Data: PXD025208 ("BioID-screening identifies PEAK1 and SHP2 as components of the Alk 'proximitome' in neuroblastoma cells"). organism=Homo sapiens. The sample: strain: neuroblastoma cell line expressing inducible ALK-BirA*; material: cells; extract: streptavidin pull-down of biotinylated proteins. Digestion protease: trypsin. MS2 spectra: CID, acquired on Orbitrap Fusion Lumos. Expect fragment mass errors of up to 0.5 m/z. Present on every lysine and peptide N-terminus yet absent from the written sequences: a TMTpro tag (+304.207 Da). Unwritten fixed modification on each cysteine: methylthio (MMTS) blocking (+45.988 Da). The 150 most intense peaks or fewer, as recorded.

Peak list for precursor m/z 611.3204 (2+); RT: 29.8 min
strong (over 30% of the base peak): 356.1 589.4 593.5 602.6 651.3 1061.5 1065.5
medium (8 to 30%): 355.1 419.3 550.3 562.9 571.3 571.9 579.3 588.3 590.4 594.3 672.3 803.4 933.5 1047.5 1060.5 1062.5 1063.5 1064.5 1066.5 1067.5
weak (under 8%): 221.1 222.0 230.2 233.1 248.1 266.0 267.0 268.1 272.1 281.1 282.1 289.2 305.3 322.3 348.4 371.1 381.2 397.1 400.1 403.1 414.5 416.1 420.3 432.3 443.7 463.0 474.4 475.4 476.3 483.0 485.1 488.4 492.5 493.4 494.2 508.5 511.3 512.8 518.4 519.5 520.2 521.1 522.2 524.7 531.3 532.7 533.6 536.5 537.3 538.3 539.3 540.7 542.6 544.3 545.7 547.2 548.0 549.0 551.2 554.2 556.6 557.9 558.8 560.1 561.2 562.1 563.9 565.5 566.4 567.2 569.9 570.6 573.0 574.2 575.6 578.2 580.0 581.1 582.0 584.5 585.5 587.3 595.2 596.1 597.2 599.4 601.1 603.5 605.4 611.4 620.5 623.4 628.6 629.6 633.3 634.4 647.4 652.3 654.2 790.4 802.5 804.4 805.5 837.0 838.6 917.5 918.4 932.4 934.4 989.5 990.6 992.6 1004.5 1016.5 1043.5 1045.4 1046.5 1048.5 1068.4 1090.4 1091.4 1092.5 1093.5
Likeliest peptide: NMTPGQNR, 98%
Modifications: only the fixed ones
Molecular formula: C43[13C]7H85N15[15N]2O16S
Bond coverage: 6 of 7
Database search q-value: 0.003
Protein match: Nuclear pore complex protein Nup153 (NUP153, P49790)
Residues whose order the peaks leave open: P4-G5
Assignments: b1 = 419.3, b1 isotope = 420.3, a2 = 522.2, b2 = 550.3, b2 isotope = 551.2, y5-NH3 = 554.2, y5 = 571.3, precursor-H2O++ = 602.6, a3 = 623.4, b3 = 651.3, b3 isotope = 652.3, y6 = 672.3, y7 = 803.4, y7 isotope = 804.4, b5 = 805.5, b6 = 933.5, b6 isotope = 934.4, b7 = 1047.5, b7 isotope = 1048.5